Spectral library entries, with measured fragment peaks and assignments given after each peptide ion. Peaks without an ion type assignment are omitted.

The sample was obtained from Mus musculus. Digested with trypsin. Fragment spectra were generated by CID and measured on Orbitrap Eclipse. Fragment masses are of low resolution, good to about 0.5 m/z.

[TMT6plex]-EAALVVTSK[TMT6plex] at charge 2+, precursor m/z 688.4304
    331.30 : 10 a1
    359.24 : 28 b1
    376.30 : 20 y1
    402.36 : 11 a2
    430.32 : 30 b2
    463.24 : 34 y2
    473.26 : 10 a3
    501.28 : 62 b3
    564.35 : 66 y3
    614.35 : 100 b4
    663.39 : 95 y4
    679.39 : 34 p-H2O++
    713.35 : 74 b5
    762.49 : 78 y5
    812.47 : 55 b6
    875.43 : 49 y6
    913.61 : 23 b7
    946.70 : 36 y7
    982.55 : 9 b8-H2O
    1017.66 : 41 y8
    1018.49 : 10 y8 isotope
Est. probability: 0.99

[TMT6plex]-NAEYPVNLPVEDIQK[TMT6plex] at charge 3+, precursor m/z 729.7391
    376.39 : 40 y1
    377.28 : 6 y1 isotope
    504.35 : 82 y2
    505.40 : 18 y2 isotope
    509.52 : 18 b7++
    520.39 : 7 y7-H2O++
    529.60 : 64 y7++
    566.04 : 100 b8++
    614.61 : 15 b9++
    617.40 : 15 y3
    643.25 : 10 y9++
    707.34 : 43 b4
    708.36 : 23 b4 isotope
    785.81 : 17 b12++
    842.53 : 54 b13++
    861.61 : 9 y5
    903.42 : 11 b6
    906.64 : 12 b14++
    1017.58 : 14 b7
    1057.60 : 48 y7
    1058.66 : 28 y7 isotope
    1130.64 : 39 b8
    1131.55 : 33 b8 isotope
Est. probability: 0.99

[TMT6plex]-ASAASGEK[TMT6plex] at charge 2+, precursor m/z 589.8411
    273.24 : 9 a1
    301.21 : 28 b1
    359.17 : 6 y1-NH3
    360.20 : 10 a2
    376.33 : 52 y1
    377.48 : 9 y1 isotope
    388.38 : 15 b2
    431.34 : 14 a3
    459.32 : 34 b3
    530.43 : 46 b4
    562.30 : 38 y3
    563.15 : 8 y3 isotope
    580.68 : 100 p-H2O++
    617.37 : 13 b5
    649.33 : 46 y4
    720.36 : 37 y5
    791.34 : 24 y6
    803.36 : 42 b7
    878.37 : 61 y7
Est. probability: 0.99